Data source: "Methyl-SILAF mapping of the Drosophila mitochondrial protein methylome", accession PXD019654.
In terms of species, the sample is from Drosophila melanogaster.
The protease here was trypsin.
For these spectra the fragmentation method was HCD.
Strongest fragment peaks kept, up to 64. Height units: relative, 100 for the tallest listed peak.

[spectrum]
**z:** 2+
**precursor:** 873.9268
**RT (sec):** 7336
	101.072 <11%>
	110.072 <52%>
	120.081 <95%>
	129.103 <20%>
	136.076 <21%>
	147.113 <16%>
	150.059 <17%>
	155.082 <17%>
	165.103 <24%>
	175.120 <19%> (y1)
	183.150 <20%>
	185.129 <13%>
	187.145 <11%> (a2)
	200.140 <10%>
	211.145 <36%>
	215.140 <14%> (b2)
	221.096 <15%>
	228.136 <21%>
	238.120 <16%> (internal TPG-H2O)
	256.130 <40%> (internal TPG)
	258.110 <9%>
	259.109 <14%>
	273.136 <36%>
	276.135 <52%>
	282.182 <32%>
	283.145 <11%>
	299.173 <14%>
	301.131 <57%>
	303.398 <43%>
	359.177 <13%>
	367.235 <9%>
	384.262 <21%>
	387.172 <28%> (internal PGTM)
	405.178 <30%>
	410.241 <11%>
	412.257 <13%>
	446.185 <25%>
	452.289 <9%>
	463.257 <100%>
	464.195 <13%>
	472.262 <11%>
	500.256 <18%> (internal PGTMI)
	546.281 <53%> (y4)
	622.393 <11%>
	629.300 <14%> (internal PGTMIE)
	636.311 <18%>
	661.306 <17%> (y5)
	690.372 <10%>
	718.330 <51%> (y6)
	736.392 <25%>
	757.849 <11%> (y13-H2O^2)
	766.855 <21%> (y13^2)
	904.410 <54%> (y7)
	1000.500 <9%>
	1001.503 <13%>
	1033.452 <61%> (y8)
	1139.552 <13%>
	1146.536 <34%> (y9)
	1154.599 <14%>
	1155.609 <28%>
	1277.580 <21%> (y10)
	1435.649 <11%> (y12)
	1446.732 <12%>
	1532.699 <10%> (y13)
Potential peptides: {"LTPGTMIEWGN[Deamidated]NWAR": "90%"}
Modified residues: deamidation on N11 | Calculated mass: 1745.8195 Da | Matched intensity: 32% | Bond coverage: 10 of 14 | From protein: Protein NipSnap (Nipsnap, Q9VXK0) | Location: 181-195 | Neutral mass: 1745.839 Da | Stretches of unproven order: L1-T2, G4-T5, N12-A14